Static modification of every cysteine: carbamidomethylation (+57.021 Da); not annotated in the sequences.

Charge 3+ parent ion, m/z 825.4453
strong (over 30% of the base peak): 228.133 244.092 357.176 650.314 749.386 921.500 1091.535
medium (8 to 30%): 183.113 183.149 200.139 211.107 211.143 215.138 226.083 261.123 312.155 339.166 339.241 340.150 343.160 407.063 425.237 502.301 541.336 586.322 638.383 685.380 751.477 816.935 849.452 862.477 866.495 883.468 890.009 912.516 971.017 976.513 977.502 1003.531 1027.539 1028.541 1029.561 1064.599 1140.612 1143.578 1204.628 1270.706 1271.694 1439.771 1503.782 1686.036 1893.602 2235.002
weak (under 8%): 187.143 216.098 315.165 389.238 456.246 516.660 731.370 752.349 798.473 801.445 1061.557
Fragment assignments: 389.238 y3, 650.314 y5, 749.386 y6, 862.477 y7, 976.513 y8, 1091.535 y9, 1204.628 y10, 1503.782 y13, 921.500 y16++, 228.133 b2, 357.176 b3, 1270.706 b11, 586.322 y5-CH4SO, 731.370 y6-H2O, 798.473 y7-CH4SO, 1027.539 y9-CH4SO, 1439.771 y13-CH4SO, 912.516 y16-H2O++, 211.107 b2-NH3, 339.166 b3-H2O, 340.150 b3-NH3, 1140.612 b10-NH3, 200.139 a2, 183.149 int(PI-CO), 211.143 int(PI), 216.098 int(NE-CO), 226.083 int(NE-H2O), 244.092 int(NE), 261.123 int(YP), 315.165 int(KGE), 339.241 int(PIK), 343.160 int(IDN), 456.246 int(LIDN), 502.301 int(YPIK), 638.383 int(PIKGEL)
Sequence: LNEIYPIKGELIDNLVNM[Oxidation]LEK
Confidence: 99%
Molecular formula: C111H184N26O35S; Calculated monoisotopic mass: 2473.3138 Da; Cleavages seen: 11 of 20; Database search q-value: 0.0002; Protein: Guanylate cyclase (MEDL_20073, A0A8S3RGD5); Residues: 1362-1382; Taxon: Mytilus edulis

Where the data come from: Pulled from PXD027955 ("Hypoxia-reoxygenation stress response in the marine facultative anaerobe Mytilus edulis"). The sample originates from Mytilus edulis. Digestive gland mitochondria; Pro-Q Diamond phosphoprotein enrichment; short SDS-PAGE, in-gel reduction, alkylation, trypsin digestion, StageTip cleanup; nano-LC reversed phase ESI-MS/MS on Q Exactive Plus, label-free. The sample: material: digestive gland mitochondria; extract: phosphoprotein enrichment; treatment: hypoxia-reoxygenation (10 min anoxia, 15 min reoxygenation). Digested with trypsin.